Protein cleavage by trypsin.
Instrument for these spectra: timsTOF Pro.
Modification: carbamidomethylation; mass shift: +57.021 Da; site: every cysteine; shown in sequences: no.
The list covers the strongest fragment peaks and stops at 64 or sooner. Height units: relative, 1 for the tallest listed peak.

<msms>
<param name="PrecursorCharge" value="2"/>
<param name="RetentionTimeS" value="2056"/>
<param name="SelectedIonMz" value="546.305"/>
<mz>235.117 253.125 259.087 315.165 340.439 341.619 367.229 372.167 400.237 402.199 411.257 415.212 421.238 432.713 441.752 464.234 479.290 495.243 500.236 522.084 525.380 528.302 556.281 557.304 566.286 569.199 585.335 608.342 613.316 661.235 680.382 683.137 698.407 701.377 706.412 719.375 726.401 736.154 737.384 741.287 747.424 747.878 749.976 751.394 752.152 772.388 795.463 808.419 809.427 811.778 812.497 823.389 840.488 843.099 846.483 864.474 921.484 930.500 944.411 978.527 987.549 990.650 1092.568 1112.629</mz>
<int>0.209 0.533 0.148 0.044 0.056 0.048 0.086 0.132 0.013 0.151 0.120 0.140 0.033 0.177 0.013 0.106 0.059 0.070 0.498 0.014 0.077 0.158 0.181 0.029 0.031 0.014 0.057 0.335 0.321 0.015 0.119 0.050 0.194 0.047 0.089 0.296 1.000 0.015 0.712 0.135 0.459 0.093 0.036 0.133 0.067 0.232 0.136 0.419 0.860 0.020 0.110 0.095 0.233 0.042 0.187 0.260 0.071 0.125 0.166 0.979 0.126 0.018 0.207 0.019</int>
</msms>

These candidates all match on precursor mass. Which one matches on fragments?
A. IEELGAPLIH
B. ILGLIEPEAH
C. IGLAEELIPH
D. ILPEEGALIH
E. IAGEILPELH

Answer C: IGLAEELIPH. Matched b and y ions stand at 3 for A, 2 for B, 8 for C, 1 for D and 2 for E.

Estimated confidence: high
Peak annotations:
* 253.13 = y(2)
* 479.29 = y(4)
* 608.34 = y(5)
* 737.38 = y(6)
* 808.42 = y(7)
* 978.53 = y(9)
* 613.32 = b(6)
* 726.40 = b(7)
* 235.12 = y(2)-18
* 719.38 = y(6)-18
* 698.41 = a(7)